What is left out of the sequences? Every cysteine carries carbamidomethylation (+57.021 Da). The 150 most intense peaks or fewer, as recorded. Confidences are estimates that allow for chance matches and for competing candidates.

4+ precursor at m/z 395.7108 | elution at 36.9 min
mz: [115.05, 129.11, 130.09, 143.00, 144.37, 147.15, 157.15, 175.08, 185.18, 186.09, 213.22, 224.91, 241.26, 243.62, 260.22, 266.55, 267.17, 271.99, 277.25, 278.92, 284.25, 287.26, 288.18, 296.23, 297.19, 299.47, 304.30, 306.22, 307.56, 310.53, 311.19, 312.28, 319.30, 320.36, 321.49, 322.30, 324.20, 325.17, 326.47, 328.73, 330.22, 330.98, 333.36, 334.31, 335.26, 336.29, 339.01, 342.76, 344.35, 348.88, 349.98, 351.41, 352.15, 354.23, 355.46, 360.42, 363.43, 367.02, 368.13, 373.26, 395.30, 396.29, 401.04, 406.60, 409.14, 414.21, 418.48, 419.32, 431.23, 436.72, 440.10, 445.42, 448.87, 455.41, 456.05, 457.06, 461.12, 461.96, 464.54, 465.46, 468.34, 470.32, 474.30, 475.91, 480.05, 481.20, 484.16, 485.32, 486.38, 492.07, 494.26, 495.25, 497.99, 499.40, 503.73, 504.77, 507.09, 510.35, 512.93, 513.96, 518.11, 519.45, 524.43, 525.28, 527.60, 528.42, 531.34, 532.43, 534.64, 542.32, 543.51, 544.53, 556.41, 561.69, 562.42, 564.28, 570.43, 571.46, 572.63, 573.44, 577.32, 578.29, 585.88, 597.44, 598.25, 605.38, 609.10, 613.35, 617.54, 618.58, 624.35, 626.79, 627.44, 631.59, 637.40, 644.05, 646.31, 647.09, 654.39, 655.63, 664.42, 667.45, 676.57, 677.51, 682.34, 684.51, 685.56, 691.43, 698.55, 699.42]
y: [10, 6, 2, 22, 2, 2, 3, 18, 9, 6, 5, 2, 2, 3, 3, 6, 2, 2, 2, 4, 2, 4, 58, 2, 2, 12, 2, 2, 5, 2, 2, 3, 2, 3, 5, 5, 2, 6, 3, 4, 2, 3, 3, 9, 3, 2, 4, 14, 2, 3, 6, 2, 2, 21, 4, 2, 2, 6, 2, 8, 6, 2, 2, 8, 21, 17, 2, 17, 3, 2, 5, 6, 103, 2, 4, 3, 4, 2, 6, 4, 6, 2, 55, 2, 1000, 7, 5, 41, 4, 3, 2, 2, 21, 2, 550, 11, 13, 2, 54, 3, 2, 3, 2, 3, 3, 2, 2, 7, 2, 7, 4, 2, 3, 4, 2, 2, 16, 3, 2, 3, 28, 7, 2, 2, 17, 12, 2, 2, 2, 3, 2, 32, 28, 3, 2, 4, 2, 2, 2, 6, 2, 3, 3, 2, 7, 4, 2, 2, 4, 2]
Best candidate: AAGKLDQPDRFSFK
Match confidence: 0.99
Modifications: none | Molecular formula: C71H110N20O21 | Monoisotopic mass: 1578.8154 Da | Bonds covered: 4 of 13 | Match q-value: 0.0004 | From protein: General transcription factor 3C polypeptide 1 (GTF3C1, Q12789) | Position in protein: 1532-1545 | Taxon: Homo sapiens | Order not fixed by the main ion series: G3-K4, L5-D6, Q7-K14
Annotated peaks: 143.00 is b2, 448.87 is y7²⁺ or b9²⁺, 480.05 is y12³⁺, 503.73 is y13³⁺, 512.93 is y8²⁺, 626.79 is y10²⁺

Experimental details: The sample material stems from Homo sapiens. Recorded for this sample: extract: chromatin immunoprecipitation, on-bead tryptic digest. Protease for the digest: trypsin. Which instrument and fragmentation? LTQ Orbitrap Velos and CID. The fragment scans are low resolution (about ±0.5 m/z).